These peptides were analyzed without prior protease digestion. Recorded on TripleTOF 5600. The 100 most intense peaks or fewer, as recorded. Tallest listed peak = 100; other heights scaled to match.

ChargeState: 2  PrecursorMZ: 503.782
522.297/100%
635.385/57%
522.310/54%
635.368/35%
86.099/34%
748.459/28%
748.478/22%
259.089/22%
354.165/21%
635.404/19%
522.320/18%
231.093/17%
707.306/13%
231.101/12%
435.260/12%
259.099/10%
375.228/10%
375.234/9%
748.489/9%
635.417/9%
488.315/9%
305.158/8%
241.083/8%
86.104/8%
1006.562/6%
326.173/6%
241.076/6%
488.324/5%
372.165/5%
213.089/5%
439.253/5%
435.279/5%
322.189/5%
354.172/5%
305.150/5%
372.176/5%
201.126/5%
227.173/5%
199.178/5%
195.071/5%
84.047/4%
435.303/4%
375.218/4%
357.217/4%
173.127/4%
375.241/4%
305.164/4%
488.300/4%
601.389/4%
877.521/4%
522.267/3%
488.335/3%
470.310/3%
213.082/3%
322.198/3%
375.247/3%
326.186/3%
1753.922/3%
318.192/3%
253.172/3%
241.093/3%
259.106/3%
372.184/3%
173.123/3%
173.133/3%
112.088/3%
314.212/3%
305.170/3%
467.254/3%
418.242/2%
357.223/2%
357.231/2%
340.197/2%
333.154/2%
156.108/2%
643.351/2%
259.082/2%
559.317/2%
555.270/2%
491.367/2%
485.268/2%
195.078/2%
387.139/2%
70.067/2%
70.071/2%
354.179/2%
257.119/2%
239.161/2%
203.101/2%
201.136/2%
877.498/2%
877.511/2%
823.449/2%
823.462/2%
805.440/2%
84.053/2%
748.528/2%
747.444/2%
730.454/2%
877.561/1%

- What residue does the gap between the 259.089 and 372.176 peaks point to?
  The interval measures 113.087 and matches leucine or isoleucine (L/I), residue mass 113.084.

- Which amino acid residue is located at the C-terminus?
  Phenylalanine [F].

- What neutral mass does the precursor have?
  Result 1005.549 Da; calc: (m/z − 1.00728) × 2.

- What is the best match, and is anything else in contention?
  #1 EELLSLRF, 99%

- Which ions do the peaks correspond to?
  {"84.047": "E-H2O immonium", "86.099": "L/I immonium", "112.088": "R-NH3 immonium", "173.127": "int LS-CO", "199.178": "int LL-CO", "201.126": "int LS", "227.173": "int LL", "231.101": "a(2)", "241.083": "b(2)-H2O", "259.089": "b(2)", "305.158": "y(2)-NH3", "314.212": "int LLS", "318.192": "y(5)^2+", "322.189": "y(2)", "354.165": "b(3)-H2O", "357.223": "int SLR", "372.176": "b(3)", "418.242": "y(3)-NH3", "435.279": "y(3)", "439.253": "y(7)^2+", "467.254": "b(4)-H2O", "470.310": "int LSLR", "485.268": "b(4)", "522.297": "y(4)", "635.385": "y(5)", "730.454": "y(6)-H2O", "748.478": "y(6)", "823.462": "b(7)-H2O", "877.511": "y(7)", "1006.562": "p"}

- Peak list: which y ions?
  y2, y3, y4, y5, y6 and y7.

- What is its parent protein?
  Ankyrin repeat domain-containing protein 10 (ANKRD10, Q9NXR5), residues 17 to 24.

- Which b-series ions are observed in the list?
  b2, b3 and b4.

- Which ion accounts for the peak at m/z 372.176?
  The peak at m/z 372.176 comes from b(3), that is, the first 3 residues (EEL), charge 1+.